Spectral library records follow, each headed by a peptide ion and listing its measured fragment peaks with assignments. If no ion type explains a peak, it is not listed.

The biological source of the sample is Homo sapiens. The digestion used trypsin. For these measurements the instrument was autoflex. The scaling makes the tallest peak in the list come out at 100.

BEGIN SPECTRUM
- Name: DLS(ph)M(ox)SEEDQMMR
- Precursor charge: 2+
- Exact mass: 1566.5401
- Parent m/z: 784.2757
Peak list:
201.126 = 4 = a_2+ | 306.156 = 4 = y_2+ |
445.177 = 5 = b_4-H3PO4+ | 565.256 = 9 = y_4+ |
621.233 = 52 = y_10-H3PO4++ | 661.246 = 6 = b_6-H3PO4+ |
670.222 = 7 = y_10++ | 677.773 = 10 = y_11-H3PO4++ |
680.283 = 15 = y_5+ | 735.291 = 100 = precursor-H3PO4++ |
790.289 = 6 = b_7-H3PO4+ | 809.324 = 23 = y_6+ |
938.365 = 18 = y_7+ | 1025.405 = 20 = y_8+
END SPECTRUM
Certainty: confident, 98%

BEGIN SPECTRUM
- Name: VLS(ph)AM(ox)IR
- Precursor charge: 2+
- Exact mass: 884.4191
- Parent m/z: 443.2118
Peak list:
288.203 = 8 = y_2+ | 344.695 = 8 = y_6-H3PO4++ |
393.681 = 4 = y_6++ | 394.225 = 3 = precursor-H3PO4++ |
435.244 = 4 = y_3+ | 506.273 = 4 = y_4+ |
575.293 = 75 = y_5-H3PO4+ | 609.271 = 7 = y_5-CH4SO+ |
673.270 = 31 = y_5+ | 688.377 = 100 = y_6-H3PO4+ |
786.352 = 9 = y_6+
END SPECTRUM
Certainty: confident, 99%

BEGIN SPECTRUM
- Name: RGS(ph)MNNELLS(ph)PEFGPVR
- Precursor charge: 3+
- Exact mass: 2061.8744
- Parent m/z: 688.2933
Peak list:
401.220 = 27 = y_7++ | 435.145 = 15 = b_7++ |
575.328 = 22 = y_5+ | 626.200 = 13 = b_5+ |
655.640 = 100 = precursor-H3PO4+++ | 704.375 = 20 = y_6+ |
740.262 = 10 = b_6+ | 801.416 = 49 = y_7+ |
869.292 = 41 = b_7+ | 884.399 = 9 = b_8-H3PO4+ |
968.425 = 19 = y_8+ | 982.393 = 10 = b_8+ |
1095.474 = 18 = b_9+ | 1194.603 = 16 = y_10+
END SPECTRUM
Certainty: confident, 99%